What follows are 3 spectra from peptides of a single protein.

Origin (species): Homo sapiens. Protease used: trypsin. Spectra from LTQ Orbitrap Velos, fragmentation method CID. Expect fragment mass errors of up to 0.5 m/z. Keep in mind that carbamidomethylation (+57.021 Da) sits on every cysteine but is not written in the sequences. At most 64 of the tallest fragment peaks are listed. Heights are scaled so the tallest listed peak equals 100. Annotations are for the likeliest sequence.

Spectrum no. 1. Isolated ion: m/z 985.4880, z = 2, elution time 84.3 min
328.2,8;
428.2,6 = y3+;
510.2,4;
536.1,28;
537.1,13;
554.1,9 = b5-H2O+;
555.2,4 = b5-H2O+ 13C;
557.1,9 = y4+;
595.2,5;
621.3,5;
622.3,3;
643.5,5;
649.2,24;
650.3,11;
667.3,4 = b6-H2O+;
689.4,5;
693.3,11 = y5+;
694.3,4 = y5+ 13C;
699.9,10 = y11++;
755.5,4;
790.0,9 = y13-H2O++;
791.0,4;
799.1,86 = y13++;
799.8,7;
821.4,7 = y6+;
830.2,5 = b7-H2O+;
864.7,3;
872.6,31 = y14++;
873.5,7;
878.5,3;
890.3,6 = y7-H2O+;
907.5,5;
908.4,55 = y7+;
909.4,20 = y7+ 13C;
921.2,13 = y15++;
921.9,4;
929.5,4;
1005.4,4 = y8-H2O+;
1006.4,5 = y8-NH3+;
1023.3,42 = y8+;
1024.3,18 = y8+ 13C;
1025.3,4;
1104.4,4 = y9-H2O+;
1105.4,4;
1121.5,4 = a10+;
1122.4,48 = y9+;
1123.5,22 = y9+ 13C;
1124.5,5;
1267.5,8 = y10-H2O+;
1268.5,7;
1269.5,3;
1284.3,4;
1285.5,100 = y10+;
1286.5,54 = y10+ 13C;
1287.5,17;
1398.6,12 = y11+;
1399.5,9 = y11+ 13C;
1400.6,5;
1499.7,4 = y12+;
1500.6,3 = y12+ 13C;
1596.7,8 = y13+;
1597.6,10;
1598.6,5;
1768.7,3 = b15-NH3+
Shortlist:
1. EPFPTIYVDSQK[+8.0142]ENER[+10.0083], confident, 99%

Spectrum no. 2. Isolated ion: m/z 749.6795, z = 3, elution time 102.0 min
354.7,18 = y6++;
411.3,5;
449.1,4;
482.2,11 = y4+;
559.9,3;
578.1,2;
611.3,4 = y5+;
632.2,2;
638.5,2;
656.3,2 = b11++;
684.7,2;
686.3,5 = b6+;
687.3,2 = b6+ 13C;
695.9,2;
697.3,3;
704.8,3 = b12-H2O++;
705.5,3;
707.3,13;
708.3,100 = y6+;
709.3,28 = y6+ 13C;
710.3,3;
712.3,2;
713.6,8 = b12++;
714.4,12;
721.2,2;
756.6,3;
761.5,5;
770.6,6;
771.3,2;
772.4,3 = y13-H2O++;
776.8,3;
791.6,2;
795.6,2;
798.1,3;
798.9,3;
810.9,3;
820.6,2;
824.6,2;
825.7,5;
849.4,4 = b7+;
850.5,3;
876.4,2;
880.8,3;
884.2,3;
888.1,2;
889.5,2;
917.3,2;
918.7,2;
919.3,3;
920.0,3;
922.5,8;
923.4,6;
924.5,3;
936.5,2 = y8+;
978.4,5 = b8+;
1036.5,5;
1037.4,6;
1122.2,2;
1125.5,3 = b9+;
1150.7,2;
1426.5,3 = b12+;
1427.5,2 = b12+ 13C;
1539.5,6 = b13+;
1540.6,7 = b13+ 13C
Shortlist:
1. K[+8.0142]EDGTFYEFGEDIPEAPER[+10.0083], confident, 99%

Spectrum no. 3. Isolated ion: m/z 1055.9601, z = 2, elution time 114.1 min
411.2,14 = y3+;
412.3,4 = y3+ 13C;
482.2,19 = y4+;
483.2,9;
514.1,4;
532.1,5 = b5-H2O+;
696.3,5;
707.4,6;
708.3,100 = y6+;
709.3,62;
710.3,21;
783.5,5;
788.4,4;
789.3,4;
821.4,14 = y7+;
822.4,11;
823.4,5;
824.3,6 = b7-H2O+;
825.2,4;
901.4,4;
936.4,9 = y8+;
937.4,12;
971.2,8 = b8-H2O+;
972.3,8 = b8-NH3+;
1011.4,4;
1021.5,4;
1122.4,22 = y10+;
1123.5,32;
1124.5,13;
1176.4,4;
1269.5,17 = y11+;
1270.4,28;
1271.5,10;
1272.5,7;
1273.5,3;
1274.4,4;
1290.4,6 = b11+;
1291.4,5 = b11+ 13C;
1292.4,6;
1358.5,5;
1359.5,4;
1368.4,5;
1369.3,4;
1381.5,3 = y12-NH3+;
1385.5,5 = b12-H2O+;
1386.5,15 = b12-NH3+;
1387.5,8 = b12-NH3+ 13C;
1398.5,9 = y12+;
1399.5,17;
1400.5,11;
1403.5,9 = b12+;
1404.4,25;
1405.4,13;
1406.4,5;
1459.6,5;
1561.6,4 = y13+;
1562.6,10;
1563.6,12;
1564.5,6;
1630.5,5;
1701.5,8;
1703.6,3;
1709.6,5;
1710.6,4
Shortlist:
1. EDGTFYEFGEDIPEAPER[+10.0083], confident, 99%

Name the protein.
Asparagine--tRNA ligase, cytoplasmic (NARS1, O43776).

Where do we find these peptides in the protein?
EPFPTIYVDSQKENER (39-54), KEDGTFYEFGEDIPEAPER (407-425), EDGTFYEFGEDIPEAPER (408-425).

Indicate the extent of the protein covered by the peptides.
35 of 548 amino acid residues (6%).